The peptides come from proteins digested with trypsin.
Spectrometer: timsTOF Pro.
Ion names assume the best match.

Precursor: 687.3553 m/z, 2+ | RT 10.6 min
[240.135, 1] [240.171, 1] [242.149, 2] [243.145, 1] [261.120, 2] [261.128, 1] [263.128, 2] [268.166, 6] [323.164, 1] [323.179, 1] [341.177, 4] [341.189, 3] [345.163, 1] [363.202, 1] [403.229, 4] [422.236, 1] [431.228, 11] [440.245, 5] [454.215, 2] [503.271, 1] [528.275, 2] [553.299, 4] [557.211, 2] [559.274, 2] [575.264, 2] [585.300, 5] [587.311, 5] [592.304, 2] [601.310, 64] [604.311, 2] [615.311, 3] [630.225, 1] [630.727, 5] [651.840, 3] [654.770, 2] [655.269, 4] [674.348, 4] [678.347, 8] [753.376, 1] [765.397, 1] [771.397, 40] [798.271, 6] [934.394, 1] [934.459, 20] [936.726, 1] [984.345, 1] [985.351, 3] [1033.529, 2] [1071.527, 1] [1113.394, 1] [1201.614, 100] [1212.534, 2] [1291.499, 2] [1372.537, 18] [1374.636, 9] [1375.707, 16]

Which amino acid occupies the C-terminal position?
K (lysine).

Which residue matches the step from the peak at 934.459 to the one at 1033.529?
A difference of 99.070 is observed; it matches valine (V), residue mass 99.068.

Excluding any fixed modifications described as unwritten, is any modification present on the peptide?
The answer is no.

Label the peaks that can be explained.
587.311	y5+
674.348	y6+ +S
771.397	y7+ +P
934.459	y8+ +Y
1033.529	y9+ +V
1201.614	y11+ +PA
601.310	y11++
651.840	y12++ +T
341.177	b4+
440.245	b5+ +V
753.376	y7-H2O+
592.304	y11-H2O++
323.164	b4-H2O+
422.236	b5-H2O+
585.300	b6-H2O+
242.149	a3+
678.347	precursor-H2O++
261.120	internal YP
268.166	internal PAV
431.228	internal PAVY
528.275	internal PAVYP
615.311	internal PAVYPS

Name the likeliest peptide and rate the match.
#1 ATPAVYPSPQQSK (confidence 99%)

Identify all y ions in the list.
y5, y6, y7, y8, y9, y11 and y12.

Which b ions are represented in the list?
b4 and b5.